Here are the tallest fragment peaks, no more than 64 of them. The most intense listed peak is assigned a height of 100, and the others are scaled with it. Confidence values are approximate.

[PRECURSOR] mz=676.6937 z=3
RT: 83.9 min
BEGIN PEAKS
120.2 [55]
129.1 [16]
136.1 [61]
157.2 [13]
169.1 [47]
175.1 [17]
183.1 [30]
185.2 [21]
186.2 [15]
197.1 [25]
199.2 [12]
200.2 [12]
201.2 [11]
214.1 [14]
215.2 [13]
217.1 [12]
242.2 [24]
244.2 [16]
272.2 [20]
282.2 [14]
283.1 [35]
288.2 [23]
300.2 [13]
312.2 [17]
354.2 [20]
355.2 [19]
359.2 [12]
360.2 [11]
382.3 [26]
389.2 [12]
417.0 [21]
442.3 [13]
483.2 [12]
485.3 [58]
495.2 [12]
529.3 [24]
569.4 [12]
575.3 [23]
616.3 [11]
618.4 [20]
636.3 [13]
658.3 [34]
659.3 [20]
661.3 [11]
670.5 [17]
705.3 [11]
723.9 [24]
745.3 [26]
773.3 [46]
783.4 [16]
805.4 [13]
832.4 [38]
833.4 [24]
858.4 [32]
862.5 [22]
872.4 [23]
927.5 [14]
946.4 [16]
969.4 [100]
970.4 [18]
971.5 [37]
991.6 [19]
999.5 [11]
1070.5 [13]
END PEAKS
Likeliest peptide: LQILADEYLPVDESGIPR - 0.99
PTMs: none; Molecular formula: C91H146N22O30; Monoisotopic mass: 2027.0575 Da; Measured neutral mass: 2027.059 Da
Labelled peaks: 136.1 [imm Y], 175.1 [y_1], 214.1 [a_2], 242.2 [b_2], 272.2 [y_2], 442.3 [y_4], 485.3 [y_9(2+)], 529.3 [y_5], 636.3 [b_6-H2O], 658.3 [y_6], 745.3 [y_13(2+)], 773.3 [y_7], 783.4 [b_7], 872.4 [y_8], 927.5 [b_17(2+)], 946.4 [b_8], 969.4 [y_9], 970.4 [y_9 iso1]

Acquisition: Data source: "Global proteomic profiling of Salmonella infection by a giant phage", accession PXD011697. Species: Salmonella phage SPN3US. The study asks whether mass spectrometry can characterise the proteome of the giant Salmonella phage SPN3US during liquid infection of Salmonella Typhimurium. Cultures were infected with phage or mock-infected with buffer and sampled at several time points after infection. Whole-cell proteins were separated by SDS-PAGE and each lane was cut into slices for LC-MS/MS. The sample was digested using trypsin. Instrument: Orbitrap Fusion Lumos. The fragment scans are low resolution (about ±0.5 m/z).